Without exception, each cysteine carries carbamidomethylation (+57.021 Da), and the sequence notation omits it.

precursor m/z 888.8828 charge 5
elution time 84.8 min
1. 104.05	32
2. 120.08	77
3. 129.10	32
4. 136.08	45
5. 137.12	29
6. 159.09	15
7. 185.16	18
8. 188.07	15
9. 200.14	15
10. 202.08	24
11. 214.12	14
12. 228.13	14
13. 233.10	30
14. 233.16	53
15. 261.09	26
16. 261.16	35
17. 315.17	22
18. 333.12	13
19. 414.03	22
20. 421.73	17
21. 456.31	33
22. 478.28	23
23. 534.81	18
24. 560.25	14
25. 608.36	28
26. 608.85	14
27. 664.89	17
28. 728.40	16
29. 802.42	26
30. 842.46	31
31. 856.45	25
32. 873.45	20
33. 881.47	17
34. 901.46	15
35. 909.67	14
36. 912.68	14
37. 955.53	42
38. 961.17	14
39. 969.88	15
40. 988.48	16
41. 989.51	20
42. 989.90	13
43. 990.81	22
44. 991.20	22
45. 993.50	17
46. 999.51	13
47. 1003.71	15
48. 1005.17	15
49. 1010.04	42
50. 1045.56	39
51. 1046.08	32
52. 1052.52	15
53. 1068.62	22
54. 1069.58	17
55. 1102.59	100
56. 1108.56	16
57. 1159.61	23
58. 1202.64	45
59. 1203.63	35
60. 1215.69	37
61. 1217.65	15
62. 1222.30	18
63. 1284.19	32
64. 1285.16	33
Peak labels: 104.05 = imm M, 120.08 = imm F, 129.10 = y_1-H2O+, 136.08 = imm Y, 200.14 = int NL-CO, 202.08 = int SN, 228.13 = int NL, 233.10 = int TM, 233.16 = a_2+, 261.16 = b_2+, 315.17 = int SNL, 333.12 = int MSN, 456.31 = y_4+, 608.36 = b_11++, 664.89 = b_12++, 856.45 = y_23+++, 881.47 = y_15++, 961.17 = y_26+++, 989.51 = b_9+, 1010.04 = y_18++, 1045.56 = y_19++, 1102.59 = y_20++, 1202.64 = y_22++, 1215.69 = b_11+, 1284.19 = y_23++
Possible sequences:
* FLPVKTTSDLLLVMSNLYSLNAGSLTMSEKREFPTVPLVK as its M+1 isotope: 80%
* FLPVKTTSDLLLVMSN[+0.9840]LYSLNAGSLTMSEKREFPTVPLVK: 5%
From protein: UTP--glucose-1-phosphate uridylyltransferase (UGP2, Q16851)
Position in protein: 392-431
Species: Homo sapiens

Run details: Species of origin: Homo sapiens. Sample details: material: cell lysate; method: SILAC, Q Exactive; silac pair: MCF-10A vs MCF-7. Peptides were produced with trypsin as the protease. Precursors were fragmented using HCD.